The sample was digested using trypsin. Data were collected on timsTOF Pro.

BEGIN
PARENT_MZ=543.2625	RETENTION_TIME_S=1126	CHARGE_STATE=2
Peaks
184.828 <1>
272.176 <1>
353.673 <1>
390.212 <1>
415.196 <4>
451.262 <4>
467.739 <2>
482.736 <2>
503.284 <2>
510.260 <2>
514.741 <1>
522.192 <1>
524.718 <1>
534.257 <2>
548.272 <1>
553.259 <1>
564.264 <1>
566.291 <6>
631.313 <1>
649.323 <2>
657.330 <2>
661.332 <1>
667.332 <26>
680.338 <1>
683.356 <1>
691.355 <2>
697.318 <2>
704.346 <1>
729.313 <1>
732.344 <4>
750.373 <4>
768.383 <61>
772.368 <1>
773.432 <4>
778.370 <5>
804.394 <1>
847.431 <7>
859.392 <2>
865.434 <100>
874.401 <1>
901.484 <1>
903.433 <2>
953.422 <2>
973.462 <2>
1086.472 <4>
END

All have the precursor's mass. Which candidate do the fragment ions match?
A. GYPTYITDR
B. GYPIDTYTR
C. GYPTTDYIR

Best fit: C

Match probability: 99%
Assigned peaks:
865.43  y7+
768.38  y6+
667.33  y5+
847.43  y7-H2O+
566.29  y4+
451.26  y3+
750.37  y6-H2O+
534.26  p-H2O++
649.32  y5-H2O+